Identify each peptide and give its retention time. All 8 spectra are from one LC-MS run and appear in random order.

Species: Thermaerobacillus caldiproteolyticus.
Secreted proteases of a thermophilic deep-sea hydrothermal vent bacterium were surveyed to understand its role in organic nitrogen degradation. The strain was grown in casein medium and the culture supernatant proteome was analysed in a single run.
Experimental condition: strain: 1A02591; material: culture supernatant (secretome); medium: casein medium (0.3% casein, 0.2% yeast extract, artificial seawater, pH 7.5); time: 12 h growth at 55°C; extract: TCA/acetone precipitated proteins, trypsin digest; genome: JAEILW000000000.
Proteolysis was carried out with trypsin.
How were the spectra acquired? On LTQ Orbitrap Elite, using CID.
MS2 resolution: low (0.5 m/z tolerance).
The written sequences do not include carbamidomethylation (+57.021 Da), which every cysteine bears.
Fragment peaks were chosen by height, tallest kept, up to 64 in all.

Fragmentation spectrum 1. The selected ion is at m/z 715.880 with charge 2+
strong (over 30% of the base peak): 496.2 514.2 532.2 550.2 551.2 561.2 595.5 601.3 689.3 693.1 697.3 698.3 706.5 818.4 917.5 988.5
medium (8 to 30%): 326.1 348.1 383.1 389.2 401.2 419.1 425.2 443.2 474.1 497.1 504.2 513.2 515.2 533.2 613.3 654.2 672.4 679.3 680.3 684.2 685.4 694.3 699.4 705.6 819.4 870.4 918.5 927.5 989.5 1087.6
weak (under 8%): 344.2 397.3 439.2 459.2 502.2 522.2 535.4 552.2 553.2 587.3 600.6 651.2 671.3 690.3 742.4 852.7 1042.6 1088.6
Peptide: ETIVAVEQGDTLR
Confidence in the match: very strong, 99%
Annotated peaks: 389.2 = y(3), 504.2 = y(4), 561.2 = y(5), 689.3 = y(6), 818.4 = y(7), 917.5 = y(8), 459.2 = y(8)++, 988.5 = y(9), 1087.6 = y(10), 601.3 = y(11)++, 344.2 = b(3), 443.2 = b(4), 514.2 = b(5), 613.3 = b(6), 742.4 = b(7), 870.4 = b(8), 927.5 = b(9), 1042.6 = b(10), 671.3 = y(6)-H2O, 535.4 = y(10)-H2O++, 326.1 = b(3)-H2O, 425.2 = b(4)-H2O, 496.2 = b(5)-H2O, 497.1 = b(5)-H2O M+1, 515.2 = b(5) M+1, 690.3 = y(6) M+1, 819.4 = y(7) M+1, 918.5 = y(8) M+1, 989.5 = y(9) M+1, 1088.6 = y(10) M+1
RT: 63.9 min

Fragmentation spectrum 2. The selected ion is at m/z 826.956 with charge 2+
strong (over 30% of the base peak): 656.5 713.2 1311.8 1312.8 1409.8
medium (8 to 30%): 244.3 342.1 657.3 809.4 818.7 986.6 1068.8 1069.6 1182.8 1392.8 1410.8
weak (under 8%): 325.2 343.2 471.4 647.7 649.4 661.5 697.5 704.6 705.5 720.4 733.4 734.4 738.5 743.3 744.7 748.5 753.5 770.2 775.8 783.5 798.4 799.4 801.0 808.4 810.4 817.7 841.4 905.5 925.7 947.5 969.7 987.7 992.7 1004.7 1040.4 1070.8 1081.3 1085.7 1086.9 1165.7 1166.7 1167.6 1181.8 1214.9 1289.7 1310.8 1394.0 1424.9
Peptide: NNLPEVCELLKVPK
Confidence in the match: very strong, 99%
Annotated peaks: 244.3 = y(2), 471.4 = y(4), 697.5 = y(6), 986.6 = y(8), 1085.7 = y(9), 1311.8 = y(11), 656.5 = y(11)++, 1424.9 = y(12), 713.2 = y(12)++, 770.2 = y(13)++, 342.1 = b(3), 1069.6 = b(9), 1182.8 = b(10), 1310.8 = b(11), 1409.8 = b(12), 1068.8 = y(9)-NH3, 325.2 = b(3)-NH3, 649.4 = b(6)-H2O, 809.4 = b(7)-H2O, 1165.7 = b(10)-NH3, 1392.8 = b(12)-NH3, 799.4 = a(7), 987.7 = y(8) M+1, 1070.8 = b(9) M+1, 1086.9 = y(9) M+1, 1166.7 = b(10)-NH3 M+1, 1312.8 = y(11) M+1, 1394.0 = b(12)-NH3 M+1, 1410.8 = b(12) M+1
RT: 84.4 min

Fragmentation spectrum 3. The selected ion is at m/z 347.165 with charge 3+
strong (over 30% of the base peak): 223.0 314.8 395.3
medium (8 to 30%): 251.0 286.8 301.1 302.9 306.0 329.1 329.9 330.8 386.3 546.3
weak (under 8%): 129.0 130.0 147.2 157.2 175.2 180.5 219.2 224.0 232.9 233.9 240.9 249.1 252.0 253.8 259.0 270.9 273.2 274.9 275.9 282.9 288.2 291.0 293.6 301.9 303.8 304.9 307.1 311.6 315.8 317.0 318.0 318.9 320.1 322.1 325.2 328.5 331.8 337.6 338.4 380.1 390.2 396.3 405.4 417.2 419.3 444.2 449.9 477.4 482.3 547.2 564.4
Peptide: SYEGQDGKR
Confidence in the match: strong, 95%
Annotated peaks: 175.2 = y(1), 330.8 = y(6)++, 395.3 = y(7)++, 251.0 = b(2), 386.3 = y(7)-H2O++, 223.0 = a(2)
RT: 14.3 min

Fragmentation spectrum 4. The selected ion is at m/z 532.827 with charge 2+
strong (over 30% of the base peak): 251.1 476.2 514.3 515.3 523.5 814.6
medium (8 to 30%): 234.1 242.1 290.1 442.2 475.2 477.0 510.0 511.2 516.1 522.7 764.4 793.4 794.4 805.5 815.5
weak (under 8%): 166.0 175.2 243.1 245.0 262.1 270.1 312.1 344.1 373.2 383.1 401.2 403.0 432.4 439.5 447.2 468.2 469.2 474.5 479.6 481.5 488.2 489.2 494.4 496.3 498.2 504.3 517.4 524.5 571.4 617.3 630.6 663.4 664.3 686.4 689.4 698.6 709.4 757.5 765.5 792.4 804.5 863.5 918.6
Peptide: IHGADVVLLK
Confidence in the match: very strong, 99%
Annotated peaks: 373.2 = y(3), 571.4 = y(5), 686.4 = y(6), 757.5 = y(7), 814.6 = y(8), 251.1 = b(2), 494.4 = b(5), 805.5 = b(8), 918.6 = b(9), 242.1 = y(2)-H2O, 290.1 = b(3)-H2O, 476.2 = y(9)++ or b(5)-H2O, 523.5 = precursor-H2O++, 815.5 = y(8) M+1
RT: 59.2 min

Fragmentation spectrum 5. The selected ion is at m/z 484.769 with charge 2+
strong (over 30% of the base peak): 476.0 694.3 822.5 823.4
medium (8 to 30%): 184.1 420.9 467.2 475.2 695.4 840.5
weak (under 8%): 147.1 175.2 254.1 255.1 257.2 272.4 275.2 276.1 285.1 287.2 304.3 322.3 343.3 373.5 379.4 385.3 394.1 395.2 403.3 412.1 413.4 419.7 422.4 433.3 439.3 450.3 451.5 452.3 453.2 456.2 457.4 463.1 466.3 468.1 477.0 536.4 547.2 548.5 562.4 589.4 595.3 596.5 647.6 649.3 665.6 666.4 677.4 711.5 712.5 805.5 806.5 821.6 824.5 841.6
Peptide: FRENFKK
Confidence in the match: very strong, 99%
Annotated peaks: 147.1 = y(1), 422.4 = y(3), 821.6 = y(6), 433.3 = b(3), 547.2 = b(4), 694.3 = b(5), 822.5 = b(6), 287.2 = b(2)-NH3, 677.4 = b(5)-NH3, 805.5 = b(6)-NH3, 276.1 = a(2), 666.4 = a(5), 476.0 = precursor-H2O++, 695.4 = b(5) M+1, 806.5 = b(6)-NH3 M+1, 823.4 = b(6) M+1
RT: 20.3 min

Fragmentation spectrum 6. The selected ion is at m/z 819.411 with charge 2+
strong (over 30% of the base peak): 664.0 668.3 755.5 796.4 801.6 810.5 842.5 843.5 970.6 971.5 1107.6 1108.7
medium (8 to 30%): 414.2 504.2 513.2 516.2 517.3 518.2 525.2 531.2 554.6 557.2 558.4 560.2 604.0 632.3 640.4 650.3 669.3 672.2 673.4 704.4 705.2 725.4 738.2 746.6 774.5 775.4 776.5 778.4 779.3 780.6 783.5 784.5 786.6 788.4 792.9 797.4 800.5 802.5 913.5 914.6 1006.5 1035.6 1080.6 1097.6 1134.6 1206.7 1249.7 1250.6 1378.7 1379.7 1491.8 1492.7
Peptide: AGTSDVHGAPLGADELK
Confidence in the match: very strong, 99%
Annotated peaks: 504.2 = y(4), 632.3 = y(6), 842.5 = y(8), 913.5 = y(9), 970.6 = y(10), 1107.6 = y(11), 554.6 = y(11)++, 1206.7 = y(12), 604.0 = y(12)++, 755.5 = y(15)++, 531.2 = b(6), 668.3 = b(7), 725.4 = b(8), 796.4 = b(9), 1006.5 = b(11), 1134.6 = b(13), 1249.7 = b(14), 1378.7 = b(15), 414.2 = b(5)-H2O, 513.2 = b(6)-H2O, 650.3 = b(7)-H2O, 778.4 = b(9)-H2O, 640.4 = a(7), 746.6 = b(16)++ or y(15)-H2O++, 1491.8 = b(16) or y(15)-H2O, 810.5 = precursor-H2O++, 669.3 = b(7) M+1, 779.3 = b(9)-H2O M+1, 797.4 = b(9) M+1, 843.5 = y(8) M+1, 914.6 = y(9) M+1, 971.5 = y(10) M+1, 1108.7 = y(11) M+1, 1250.6 = b(14) M+1, 1379.7 = b(15) M+1
RT: 49.2 min

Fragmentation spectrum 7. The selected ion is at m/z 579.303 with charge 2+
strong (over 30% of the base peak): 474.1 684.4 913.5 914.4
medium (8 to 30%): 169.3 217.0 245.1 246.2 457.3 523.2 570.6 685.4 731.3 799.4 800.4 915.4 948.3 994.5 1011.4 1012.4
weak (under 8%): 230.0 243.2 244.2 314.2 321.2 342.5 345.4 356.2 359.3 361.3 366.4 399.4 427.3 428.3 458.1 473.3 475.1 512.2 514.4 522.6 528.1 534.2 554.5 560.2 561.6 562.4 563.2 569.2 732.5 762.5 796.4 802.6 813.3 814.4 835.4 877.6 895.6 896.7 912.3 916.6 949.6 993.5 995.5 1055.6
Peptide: LMNDPNQVVK
Confidence in the match: very strong, 99%
Annotated peaks: 345.4 = y(3), 473.3 = y(4), 684.4 = y(6), 799.4 = y(7), 913.5 = y(8), 523.2 = y(9)++, 245.1 = b(2), 359.3 = b(3), 474.1 = b(4), 813.3 = b(7), 912.3 = b(8), 1011.4 = b(9), 796.4 = b(7)-NH3, 993.5 = b(9)-H2O, 994.5 = b(9)-NH3, 217.0 = a(2), 457.3 = b(4)-NH3 or y(8)++, 570.6 = precursor-H2O++, 475.1 = b(4) M+1, 800.4 = y(7) M+1, 914.4 = y(8) M+1, 995.5 = b(9)-NH3 M+1, 1012.4 = b(9) M+1
RT: 43.1 min

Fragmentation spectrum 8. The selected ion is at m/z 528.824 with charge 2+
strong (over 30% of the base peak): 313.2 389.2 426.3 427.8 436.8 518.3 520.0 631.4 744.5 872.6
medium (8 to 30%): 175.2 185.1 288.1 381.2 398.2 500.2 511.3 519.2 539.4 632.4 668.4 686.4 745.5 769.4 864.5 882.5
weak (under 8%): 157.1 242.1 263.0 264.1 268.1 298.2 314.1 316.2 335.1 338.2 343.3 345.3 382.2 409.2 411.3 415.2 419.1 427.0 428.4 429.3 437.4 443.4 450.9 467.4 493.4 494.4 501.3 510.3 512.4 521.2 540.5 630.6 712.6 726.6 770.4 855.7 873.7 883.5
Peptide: ALQILETIR
Confidence in the match: very strong, 99%
Annotated peaks: 175.2 = y(1), 288.1 = y(2), 389.2 = y(3), 518.3 = y(4), 631.4 = y(5), 316.2 = y(5)++, 744.5 = y(6), 872.6 = y(7), 436.8 = y(7)++, 493.4 = y(8)++, 185.1 = b(2), 313.2 = b(3), 426.3 = b(4), 539.4 = b(5), 668.4 = b(6), 769.4 = b(7), 882.5 = b(8), 500.2 = y(4)-H2O, 409.2 = b(4)-NH3, 864.5 = b(8)-H2O, 398.2 = a(4), 520.0 = precursor-H2O++, 519.2 = y(4) M+1, 540.5 = b(5) M+1, 632.4 = y(5) M+1, 745.5 = y(6) M+1, 770.4 = b(7) M+1, 873.7 = y(7) M+1, 883.5 = b(8) M+1
RT: 84.1 min